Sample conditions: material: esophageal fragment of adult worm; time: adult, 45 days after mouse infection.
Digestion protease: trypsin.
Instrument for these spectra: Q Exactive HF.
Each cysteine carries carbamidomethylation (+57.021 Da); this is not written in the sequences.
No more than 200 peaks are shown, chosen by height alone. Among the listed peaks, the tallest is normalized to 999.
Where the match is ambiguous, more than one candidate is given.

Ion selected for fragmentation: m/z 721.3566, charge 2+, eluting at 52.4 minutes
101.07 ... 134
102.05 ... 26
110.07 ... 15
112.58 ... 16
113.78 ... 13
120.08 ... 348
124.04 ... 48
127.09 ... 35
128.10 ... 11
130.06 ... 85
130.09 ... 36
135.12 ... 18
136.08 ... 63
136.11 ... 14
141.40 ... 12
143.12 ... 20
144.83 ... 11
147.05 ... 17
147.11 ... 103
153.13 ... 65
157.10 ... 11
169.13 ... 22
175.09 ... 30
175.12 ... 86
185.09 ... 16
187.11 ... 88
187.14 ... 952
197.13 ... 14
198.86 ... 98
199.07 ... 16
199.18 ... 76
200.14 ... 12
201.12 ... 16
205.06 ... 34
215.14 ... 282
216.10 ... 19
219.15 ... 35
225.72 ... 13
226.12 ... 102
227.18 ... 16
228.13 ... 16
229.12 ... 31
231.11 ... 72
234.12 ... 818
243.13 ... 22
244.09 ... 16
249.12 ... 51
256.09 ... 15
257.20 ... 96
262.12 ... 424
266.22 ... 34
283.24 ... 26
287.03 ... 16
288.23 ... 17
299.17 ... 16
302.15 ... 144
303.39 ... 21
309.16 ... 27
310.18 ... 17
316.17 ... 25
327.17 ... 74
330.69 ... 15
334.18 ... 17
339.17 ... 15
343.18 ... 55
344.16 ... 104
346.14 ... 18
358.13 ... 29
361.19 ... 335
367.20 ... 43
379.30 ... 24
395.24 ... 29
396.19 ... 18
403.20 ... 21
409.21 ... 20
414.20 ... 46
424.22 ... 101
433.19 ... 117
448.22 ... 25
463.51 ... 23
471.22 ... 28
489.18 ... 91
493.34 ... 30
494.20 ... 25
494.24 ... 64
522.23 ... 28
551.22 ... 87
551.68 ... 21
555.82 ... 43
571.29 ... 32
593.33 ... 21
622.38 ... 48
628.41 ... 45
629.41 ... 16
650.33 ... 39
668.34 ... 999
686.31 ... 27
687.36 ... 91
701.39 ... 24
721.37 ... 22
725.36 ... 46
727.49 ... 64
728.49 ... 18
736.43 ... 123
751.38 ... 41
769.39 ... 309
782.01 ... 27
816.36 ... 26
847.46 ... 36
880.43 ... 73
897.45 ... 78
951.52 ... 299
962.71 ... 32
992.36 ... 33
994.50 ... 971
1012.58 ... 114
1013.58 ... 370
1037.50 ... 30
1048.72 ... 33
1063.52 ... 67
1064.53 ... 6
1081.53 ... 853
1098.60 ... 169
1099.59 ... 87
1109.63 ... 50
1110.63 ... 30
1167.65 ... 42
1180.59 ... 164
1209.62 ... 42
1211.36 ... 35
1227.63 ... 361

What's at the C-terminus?
Lysine (K).

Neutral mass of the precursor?
The expression (m/z − 1.00728) × 2 evaluates to 1440.699 Da.

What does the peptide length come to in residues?
Peptide length = 13 residues.

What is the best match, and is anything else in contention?
NFVSPQTPFGGYK
Reliability: near certain

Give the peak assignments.
101.07 = imm(Q), 120.08 = imm(F), 130.09 = y1-NH3, 136.08 = imm(Y), 147.11 = y1, 157.10 = int SP-CO, 185.09 = int SP, 187.11 = int VS, 226.12 = int PQ, 234.12 = a2, 262.12 = b2, 302.15 = int PFG, 309.16 = int PQT-H2O, 310.18 = y2, 316.17 = int FVS-H2O, 327.17 = int PQT, 334.18 = int FVS, 343.18 = b3-H2O, 344.16 = b3-NH3, 361.19 = b3, 367.20 = y3, 403.20 = int TPFG, 414.20 = int SPQT, 424.22 = y4, 448.22 = b4, 522.23 = int PFGGY, 571.29 = y5, 668.34 = y6, 751.38 = y7-H2O, 769.39 = y7, 880.43 = y8-NH3, 897.45 = y8, 994.50 = y9, 1063.52 = y10-H2O, 1064.53 = y10-H2O+i, 1081.53 = y10, 1180.59 = y11